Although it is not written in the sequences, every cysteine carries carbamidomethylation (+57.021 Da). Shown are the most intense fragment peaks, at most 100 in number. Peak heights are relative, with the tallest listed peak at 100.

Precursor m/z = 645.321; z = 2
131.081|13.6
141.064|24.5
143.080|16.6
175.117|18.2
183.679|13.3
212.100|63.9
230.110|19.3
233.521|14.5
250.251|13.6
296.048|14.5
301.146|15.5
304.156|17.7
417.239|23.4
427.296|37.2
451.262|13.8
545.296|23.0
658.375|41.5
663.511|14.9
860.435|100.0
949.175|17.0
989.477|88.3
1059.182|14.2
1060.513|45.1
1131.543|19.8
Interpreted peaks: y1 175.117, y2 304.156, y3 417.239, y4 545.296, y5 658.375, y7 860.435, y8 989.477, y9 1060.513, y10 1131.543, b3 230.110, b4 301.146, b2-H2O 141.064, b3-H2O 212.100, a2 131.081, internal AA 143.080
Proposed sequence: GTAAESDLQLER
Confidence in the match: 0.99
Modified residues: none; Formula: C52H88N16O22; Explained intensity: 78%; Backbone bonds with an ion: 9 of 11; Measured neutral mass: 1288.627 Da

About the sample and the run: Conditions of this sample: organism: Nicotiana benthamiana. enzyme=trypsin. Instrument: Orbitrap Exploris 480; fragmentation: HCD.